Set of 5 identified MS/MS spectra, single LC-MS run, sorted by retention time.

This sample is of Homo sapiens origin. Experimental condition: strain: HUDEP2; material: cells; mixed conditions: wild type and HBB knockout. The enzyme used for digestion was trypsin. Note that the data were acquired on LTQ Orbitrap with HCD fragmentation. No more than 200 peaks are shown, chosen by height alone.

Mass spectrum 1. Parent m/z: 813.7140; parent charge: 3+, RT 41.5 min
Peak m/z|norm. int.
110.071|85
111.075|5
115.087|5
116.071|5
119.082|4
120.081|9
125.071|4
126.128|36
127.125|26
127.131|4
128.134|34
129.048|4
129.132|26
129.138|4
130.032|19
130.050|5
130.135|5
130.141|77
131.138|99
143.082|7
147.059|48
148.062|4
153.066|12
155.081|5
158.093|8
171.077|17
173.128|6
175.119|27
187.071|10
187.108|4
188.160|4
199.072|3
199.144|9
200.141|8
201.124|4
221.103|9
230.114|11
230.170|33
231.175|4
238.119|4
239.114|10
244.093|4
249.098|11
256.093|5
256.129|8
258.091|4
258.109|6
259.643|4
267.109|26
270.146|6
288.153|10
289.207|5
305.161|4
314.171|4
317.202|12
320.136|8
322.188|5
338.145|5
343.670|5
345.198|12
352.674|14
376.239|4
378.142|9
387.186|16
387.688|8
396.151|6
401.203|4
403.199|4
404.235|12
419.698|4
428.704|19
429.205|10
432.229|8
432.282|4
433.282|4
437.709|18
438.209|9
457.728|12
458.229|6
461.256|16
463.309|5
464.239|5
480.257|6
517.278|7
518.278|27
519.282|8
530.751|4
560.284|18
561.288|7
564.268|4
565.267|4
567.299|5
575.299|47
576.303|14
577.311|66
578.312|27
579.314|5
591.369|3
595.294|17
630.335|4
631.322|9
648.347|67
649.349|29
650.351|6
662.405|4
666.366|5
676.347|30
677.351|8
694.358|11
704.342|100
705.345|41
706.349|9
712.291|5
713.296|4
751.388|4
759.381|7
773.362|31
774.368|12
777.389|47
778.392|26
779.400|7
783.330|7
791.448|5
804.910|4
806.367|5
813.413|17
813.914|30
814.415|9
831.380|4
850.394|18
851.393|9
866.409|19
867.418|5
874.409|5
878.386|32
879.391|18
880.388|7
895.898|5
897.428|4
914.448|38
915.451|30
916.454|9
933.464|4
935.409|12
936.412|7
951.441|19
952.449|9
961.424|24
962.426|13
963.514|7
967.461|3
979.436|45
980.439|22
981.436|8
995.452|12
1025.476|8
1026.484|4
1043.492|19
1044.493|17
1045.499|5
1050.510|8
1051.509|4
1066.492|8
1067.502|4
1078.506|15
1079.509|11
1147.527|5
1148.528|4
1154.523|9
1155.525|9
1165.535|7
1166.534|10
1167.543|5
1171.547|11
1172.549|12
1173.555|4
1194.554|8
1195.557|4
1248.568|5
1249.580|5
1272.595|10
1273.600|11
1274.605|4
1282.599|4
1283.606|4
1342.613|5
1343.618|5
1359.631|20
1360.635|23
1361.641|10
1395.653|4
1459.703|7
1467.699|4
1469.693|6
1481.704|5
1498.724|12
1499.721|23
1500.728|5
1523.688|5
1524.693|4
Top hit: [+229.1629]-SSGGGEC[+71.0371]TVSTQEHEAPGTFR isolated at M+2
Probability: 0.90
Fragment matches:
175.119,y1
322.188,y2
480.257,y4
577.311,y5
648.347,y6
777.389,y7
914.448,y8
457.728,y8++
1043.492,y9
1171.547,y10
1272.595,y11
1359.631,y12
317.202,b1
404.235,b2
461.256,b3
518.278,b4
575.299,b5
704.342,b6
878.386,b7
979.436,b8
1078.506,b9
1165.535,b10
1523.688,b13
158.093,y1-NH3
305.161,y2-NH3
560.284,y5-NH3
630.335,y6-H2O
631.322,y6-NH3
759.381,y7-H2O
897.428,y8-NH3
1025.476,y9-H2O
1154.523,y10-NH3
1342.613,y12-NH3
961.424,b8-H2O
1147.527,b10-H2O
1248.568,b11-H2O
289.207,a1
376.239,a2
676.347,a6
850.394,a7
951.441,a8
1050.510,a9
155.081,int(PG)
173.128,int(TV-CO)
187.071,int(GE)
187.108,int(VS)
201.124,int(TV)
230.114,int(TQ)
238.119,int(PGT-H2O)
239.114,int(EH-CO)
244.093,int(GGE)
249.098,int(EH-H2O)
256.129,int(PGT)
258.109,int(QE)
267.109,int(EH)
270.146,int(TVS-H2O)
288.153,int(TVS)
320.136,int(HEA-H2O)
338.145,int(HEA)
378.142,int(EHE-H2O)
396.151,int(EHE)
403.199,int(PGTF)
110.071,H immonium
120.081,F immonium
230.170,cleaved tag
126.128,reporter
127.125,reporter
127.131,reporter
128.134,reporter
129.132,reporter
129.138,reporter
130.135,reporter
130.141,reporter
131.138,reporter
111.075,H immonium M+1
231.175,cleaved tag M+1
458.229,y8++ M+1
519.282,b4 M+1
561.288,y5-NH3 M+1
576.303,b5 M+1
578.312,y5 M+1
579.314,y5 M+2
649.349,y6 M+1
650.351,y6 M+2
677.351,a6 M+1
705.345,b6 M+1
706.349,b6 M+2
778.392,y7 M+1
779.400,y7 M+2
851.393,a7 M+1
879.391,b7 M+1
880.388,b7 M+2
915.451,y8 M+1
916.454,y8 M+2
952.449,a8 M+1
962.426,b8-H2O M+1
980.439,b8 M+1
981.436,b8 M+2
1026.484,y9-H2O M+1
1044.493,y9 M+1
1045.499,y9 M+2
1051.509,a9 M+1
1079.509,b9 M+1
1148.528,b10-H2O M+1
1155.525,y10-NH3 M+1
1166.534,b10 M+1
1167.543,b10 M+2
1172.549,y10 M+1
1173.555,y10 M+2
1249.580,b11-H2O M+1
1273.600,y11 M+1
1274.605,y11 M+2
1343.618,y12-NH3 M+1
1360.635,y12 M+1
1361.641,y12 M+2
1524.693,b13 M+1

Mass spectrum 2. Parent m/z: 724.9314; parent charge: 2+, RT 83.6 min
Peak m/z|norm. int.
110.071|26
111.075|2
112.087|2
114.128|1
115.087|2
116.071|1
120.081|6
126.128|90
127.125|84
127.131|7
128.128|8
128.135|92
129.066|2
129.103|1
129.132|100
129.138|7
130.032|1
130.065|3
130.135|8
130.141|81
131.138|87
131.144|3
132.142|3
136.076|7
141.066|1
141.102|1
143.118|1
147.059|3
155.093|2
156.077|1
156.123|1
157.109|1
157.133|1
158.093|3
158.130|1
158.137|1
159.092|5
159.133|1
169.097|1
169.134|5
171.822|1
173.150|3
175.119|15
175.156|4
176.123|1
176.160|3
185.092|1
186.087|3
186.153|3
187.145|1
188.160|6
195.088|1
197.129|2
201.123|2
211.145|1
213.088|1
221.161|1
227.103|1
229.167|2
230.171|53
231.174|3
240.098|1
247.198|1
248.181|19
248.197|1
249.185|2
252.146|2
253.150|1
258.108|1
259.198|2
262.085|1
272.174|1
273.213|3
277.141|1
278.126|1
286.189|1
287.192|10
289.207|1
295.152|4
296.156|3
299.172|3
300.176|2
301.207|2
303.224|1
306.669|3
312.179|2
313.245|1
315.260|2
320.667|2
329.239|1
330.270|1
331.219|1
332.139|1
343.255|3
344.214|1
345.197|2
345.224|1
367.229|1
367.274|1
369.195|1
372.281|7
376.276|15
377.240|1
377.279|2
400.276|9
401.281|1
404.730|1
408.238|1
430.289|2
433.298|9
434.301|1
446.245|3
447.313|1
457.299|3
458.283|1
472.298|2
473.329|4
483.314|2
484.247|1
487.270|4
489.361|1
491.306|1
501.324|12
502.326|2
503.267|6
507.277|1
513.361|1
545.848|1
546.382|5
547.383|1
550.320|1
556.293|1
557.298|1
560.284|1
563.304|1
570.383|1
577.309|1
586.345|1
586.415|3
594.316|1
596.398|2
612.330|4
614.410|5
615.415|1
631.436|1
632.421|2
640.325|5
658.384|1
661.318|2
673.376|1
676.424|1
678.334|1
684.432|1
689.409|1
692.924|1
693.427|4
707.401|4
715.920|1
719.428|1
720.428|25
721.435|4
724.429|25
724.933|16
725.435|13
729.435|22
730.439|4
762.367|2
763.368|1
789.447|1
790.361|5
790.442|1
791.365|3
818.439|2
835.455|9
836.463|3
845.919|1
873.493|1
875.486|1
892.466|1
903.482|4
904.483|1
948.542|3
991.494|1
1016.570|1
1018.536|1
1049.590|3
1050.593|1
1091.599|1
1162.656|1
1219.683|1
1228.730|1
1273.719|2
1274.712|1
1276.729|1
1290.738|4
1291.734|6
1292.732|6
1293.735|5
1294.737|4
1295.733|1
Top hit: [+229.1629]-GLTLN[+0.9840]C[+71.0371]LGK[+229.1629]
Probability: 0.90
Fragment matches:
376.276,y1
433.298,y2
546.382,y3
720.428,y4
835.455,y5
948.542,y6
1049.590,y7
287.192,b1
400.276,b2
501.324,b3
614.410,b4
729.435,b5
903.482,b6
1016.570,b7
483.314,b3-H2O
596.398,b4-H2O
259.198,a1
372.281,a2
473.329,a3
586.415,a4
875.486,a6
715.920,precursor-H2O++
724.933,precursor++
230.171,cleaved tag
126.128,reporter
127.125,reporter
127.131,reporter
128.128,reporter
128.135,reporter
129.132,reporter
129.138,reporter
130.135,reporter
130.141,reporter
131.138,reporter
131.144,reporter
132.142,reporter M+1
231.174,cleaved tag M+1
377.279,y1 M+1
401.281,b2 M+1
434.301,y2 M+1
502.326,b3 M+1
547.383,y3 M+1
615.415,b4 M+1
721.435,y4 M+1
725.435,precursor++ M+1
730.439,b5 M+1
836.463,y5 M+1
904.483,b6 M+1
1050.593,y7 M+1

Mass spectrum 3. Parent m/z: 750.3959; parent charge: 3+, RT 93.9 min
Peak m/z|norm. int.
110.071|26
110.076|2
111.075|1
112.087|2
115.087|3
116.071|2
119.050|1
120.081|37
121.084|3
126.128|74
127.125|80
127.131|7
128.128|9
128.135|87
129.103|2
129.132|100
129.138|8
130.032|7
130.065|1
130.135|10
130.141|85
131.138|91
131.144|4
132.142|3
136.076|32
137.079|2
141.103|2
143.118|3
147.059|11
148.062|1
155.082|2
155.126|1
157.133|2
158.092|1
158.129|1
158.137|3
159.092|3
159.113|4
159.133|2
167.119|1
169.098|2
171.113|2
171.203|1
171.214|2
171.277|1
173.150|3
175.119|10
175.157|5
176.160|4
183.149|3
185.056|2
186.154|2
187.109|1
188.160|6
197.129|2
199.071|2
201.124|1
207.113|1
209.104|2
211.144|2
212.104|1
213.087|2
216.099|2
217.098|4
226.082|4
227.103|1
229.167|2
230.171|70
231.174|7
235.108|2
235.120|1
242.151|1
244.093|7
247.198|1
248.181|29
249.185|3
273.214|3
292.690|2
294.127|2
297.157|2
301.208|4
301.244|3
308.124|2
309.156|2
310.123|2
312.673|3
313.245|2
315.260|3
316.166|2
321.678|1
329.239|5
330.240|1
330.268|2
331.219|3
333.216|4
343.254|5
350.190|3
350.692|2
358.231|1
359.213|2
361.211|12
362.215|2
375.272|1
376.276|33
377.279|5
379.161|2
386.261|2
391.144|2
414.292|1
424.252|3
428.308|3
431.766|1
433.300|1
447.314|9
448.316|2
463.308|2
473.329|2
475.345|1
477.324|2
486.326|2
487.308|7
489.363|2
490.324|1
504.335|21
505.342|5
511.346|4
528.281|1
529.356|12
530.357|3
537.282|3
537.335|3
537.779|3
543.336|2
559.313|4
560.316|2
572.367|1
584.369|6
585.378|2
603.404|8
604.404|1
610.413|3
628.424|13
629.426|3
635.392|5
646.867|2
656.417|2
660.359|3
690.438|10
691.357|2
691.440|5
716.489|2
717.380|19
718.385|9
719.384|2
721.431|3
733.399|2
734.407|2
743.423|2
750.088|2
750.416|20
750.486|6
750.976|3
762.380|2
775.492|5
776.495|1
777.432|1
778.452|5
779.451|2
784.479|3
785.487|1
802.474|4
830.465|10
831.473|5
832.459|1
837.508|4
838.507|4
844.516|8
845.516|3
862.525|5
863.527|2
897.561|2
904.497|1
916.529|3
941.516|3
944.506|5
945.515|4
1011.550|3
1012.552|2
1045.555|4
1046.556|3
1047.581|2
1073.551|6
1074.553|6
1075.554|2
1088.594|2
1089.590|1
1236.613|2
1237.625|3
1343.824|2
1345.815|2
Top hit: [+229.1629]-MPTTGINEYC[+71.0371]FSVQK[+229.1629] isolated at M+2
Probability: 0.90
Fragment matches:
376.276,y1
504.335,y2
603.404,y3
690.438,y4
837.508,y5
1011.550,y6
361.211,b1
559.313,b3
660.359,b4
717.380,b5
830.465,b6
944.506,b7
1073.551,b8
1236.613,b9
486.326,y2-H2O
487.308,y2-NH3
333.216,a1
802.474,a6
1045.555,a8
120.081,F immonium
136.076,Y immonium
230.171,cleaved tag
126.128,reporter
127.125,reporter
127.131,reporter
128.128,reporter
128.135,reporter
129.132,reporter
129.138,reporter
130.135,reporter
130.141,reporter
131.138,reporter
131.144,reporter
121.084,F immonium M+1
132.142,reporter M+1
137.079,Y immonium M+1
231.174,cleaved tag M+1
362.215,b1 M+1
377.279,y1 M+1
505.342,y2 M+1
560.316,b3 M+1
604.404,y3 M+1
691.440,y4 M+1
718.385,b5 M+1
719.384,b5 M+2
831.473,b6 M+1
838.507,y5 M+1
945.515,b7 M+1
1012.552,y6 M+1
1046.556,a8 M+1
1074.553,b8 M+1
1075.554,b8 M+2
1237.625,b9 M+1

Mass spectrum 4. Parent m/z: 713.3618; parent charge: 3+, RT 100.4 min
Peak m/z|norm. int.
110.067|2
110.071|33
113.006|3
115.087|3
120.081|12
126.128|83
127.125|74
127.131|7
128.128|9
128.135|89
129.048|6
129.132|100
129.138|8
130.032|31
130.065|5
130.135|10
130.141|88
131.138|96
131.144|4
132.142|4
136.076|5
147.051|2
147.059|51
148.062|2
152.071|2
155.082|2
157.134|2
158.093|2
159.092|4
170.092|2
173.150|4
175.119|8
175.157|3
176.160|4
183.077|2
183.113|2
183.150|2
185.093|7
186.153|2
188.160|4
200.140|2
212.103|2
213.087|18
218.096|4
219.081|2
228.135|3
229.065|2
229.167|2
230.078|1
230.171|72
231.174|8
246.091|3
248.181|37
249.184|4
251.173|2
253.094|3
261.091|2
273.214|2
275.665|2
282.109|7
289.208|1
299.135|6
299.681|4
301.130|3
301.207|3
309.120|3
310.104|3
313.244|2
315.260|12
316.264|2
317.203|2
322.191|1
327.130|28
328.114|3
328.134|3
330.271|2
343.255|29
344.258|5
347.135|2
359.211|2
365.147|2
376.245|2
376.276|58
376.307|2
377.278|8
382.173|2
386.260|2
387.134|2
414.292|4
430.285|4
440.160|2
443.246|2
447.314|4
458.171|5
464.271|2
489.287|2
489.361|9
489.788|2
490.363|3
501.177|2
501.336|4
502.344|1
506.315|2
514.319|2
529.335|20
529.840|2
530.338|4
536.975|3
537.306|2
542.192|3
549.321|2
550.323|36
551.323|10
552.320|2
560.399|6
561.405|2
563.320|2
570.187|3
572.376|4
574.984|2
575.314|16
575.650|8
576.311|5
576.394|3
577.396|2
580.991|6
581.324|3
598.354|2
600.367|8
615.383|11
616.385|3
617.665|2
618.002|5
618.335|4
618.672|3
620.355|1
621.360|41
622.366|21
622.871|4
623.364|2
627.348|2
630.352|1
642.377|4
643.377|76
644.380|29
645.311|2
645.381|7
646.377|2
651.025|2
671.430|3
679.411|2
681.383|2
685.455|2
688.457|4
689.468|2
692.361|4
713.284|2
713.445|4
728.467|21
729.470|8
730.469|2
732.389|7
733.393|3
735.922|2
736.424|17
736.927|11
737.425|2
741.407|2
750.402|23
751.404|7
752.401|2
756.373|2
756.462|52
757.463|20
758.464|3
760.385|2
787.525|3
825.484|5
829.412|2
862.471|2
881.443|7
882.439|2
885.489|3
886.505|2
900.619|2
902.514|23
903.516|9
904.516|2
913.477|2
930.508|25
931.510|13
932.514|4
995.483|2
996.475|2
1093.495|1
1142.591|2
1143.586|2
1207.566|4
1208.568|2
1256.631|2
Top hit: [+229.1629]-LWNLC[+71.0371]PDNMEAC[+71.0371]K[+229.1629] isolated at M+1
Probability: 0.90
Fragment matches:
376.276,y1
550.323,y2
275.665,y2++
621.360,y3
750.402,y4
881.443,y5
995.483,y6
1207.566,y8
343.255,b1
529.335,b2
643.377,b3
756.462,b4
930.508,b5
1142.591,b7
1256.631,b8
732.389,y4-H2O
1093.495,y7-NH3
913.477,b5-NH3
315.260,a1
501.336,a2
615.383,a3
728.467,a4
902.514,a5
185.093,int(PD-CO)
200.140,int(NL-CO)
213.087,int(PD)
218.096,int(NM-CO)
228.135,int(NL)
230.078,int(DN)
246.091,int(NM)
261.091,int(ME)
301.130,int(WN)
327.130,int(PDN)
387.134,int(C[+71.0371]PD)
458.171,int(PDNM)
501.177,int(C[+71.0371]PDN)
159.092,W immonium
230.171,cleaved tag
126.128,reporter
127.125,reporter
127.131,reporter
128.128,reporter
128.135,reporter
129.132,reporter
129.138,reporter
130.135,reporter
130.141,reporter
131.138,reporter
131.144,reporter
132.142,reporter M+1
231.174,cleaved tag M+1
316.264,a1 M+1
328.134,int(PDN) M+1
344.258,b1 M+1
377.278,y1 M+1
530.338,b2 M+1
551.323,y2 M+1
616.385,a3 M+1
622.366,y3 M+1
623.364,y3 M+2
644.380,b3 M+1
645.381,b3 M+2
729.470,a4 M+1
730.469,a4 M+2
733.393,y4-H2O M+1
751.404,y4 M+1
752.401,y4 M+2
757.463,b4 M+1
758.464,b4 M+2
882.439,y5 M+1
903.516,a5 M+1
904.516,a5 M+2
931.510,b5 M+1
932.514,b5 M+2
1143.586,b7 M+1
1208.568,y8 M+1

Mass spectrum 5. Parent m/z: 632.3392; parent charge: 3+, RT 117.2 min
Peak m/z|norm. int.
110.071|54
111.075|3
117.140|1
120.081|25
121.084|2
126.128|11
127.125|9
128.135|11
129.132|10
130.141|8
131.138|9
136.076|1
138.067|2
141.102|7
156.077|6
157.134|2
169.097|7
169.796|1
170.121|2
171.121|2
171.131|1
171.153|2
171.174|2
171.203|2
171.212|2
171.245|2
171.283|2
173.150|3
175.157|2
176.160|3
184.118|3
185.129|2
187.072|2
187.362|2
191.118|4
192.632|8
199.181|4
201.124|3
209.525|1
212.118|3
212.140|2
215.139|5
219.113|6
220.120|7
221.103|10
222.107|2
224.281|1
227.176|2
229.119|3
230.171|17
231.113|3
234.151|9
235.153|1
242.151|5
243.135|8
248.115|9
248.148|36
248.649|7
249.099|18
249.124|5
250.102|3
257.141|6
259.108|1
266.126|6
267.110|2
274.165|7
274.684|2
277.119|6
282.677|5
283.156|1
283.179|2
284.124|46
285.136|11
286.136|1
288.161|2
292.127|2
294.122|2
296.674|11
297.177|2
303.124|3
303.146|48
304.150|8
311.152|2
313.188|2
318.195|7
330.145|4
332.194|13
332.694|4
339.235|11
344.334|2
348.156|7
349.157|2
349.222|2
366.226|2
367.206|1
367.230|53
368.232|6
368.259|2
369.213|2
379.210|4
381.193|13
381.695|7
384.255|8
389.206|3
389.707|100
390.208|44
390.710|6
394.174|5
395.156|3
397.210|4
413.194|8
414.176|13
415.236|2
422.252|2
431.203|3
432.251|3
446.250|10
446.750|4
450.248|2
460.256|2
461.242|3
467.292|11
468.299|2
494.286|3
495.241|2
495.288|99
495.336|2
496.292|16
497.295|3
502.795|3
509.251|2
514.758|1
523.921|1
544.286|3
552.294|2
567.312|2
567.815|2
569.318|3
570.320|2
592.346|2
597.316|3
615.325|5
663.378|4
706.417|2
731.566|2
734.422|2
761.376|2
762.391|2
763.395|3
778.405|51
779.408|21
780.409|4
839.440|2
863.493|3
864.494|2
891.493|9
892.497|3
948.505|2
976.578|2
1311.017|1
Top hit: [TMT6plex]-HQPADLLEFALQHF
Probability: 0.99
Fragment matches:
303.146,y2
431.203,y3
544.286,y4
615.325,y5
762.391,y6
367.230,b1
184.118,b1++
495.288,b2
248.148,b2++
592.346,b3
296.674,b3++
663.378,b4
332.194,b4++
778.405,b5
389.707,b5++
891.493,b6
446.250,b6++
502.795,b7++
567.312,b8++
285.136,y2-H2O
413.194,y3-H2O
414.176,y3-NH3
288.161,b3-NH3++
761.376,b5-NH3
381.193,b5-NH3++
339.235,a1
467.292,a2
863.493,a6
141.102,int(PA-CO)
157.134,int(AL-CO)
169.097,int(PA)
185.129,int(AL)
187.072,int(AD)
191.118,int(FA-CO)
199.181,int(LL-CO)
201.124,int(DL-CO)
215.139,int(LE-CO)
219.113,int(FA)
227.176,int(LL)
229.119,int(DL)
242.151,int(LQ)
243.135,int(LE)
249.124,int(EF-CO)
259.108,int(EF-H2O)
266.126,int(QH)
277.119,int(EF)
284.124,int(PAD)
313.188,int(ALQ)
330.145,int(EFA-H2O)
348.156,int(EFA)
379.210,int(LQH)
397.210,int(PADL)
450.248,int(ALQH)
460.256,int(FALQ)
461.242,int(LEFA)
110.071,H immonium
120.081,F immonium
230.171,cleaved tag
126.128,reporter
127.125,reporter
128.135,reporter
129.132,reporter
130.141,reporter
131.138,reporter
111.075,H immonium M+1
121.084,F immonium M+1
248.649,b2++ M+1
286.136,y2-H2O M+1
297.177,b3++ M+1
304.150,y2 M+1
332.694,b4++ M+1
349.157,int(EFA) M+1
368.232,b1 M+1
381.695,b5-NH3++ M+1
390.208,b5++ M+1
390.710,b5++ M+2
446.750,b6++ M+1
468.299,a2 M+1
496.292,b2 M+1
497.295,b2 M+2
567.815,b8++ M+1
779.408,b5 M+1
780.409,b5 M+2
864.494,a6 M+1
892.497,b6 M+1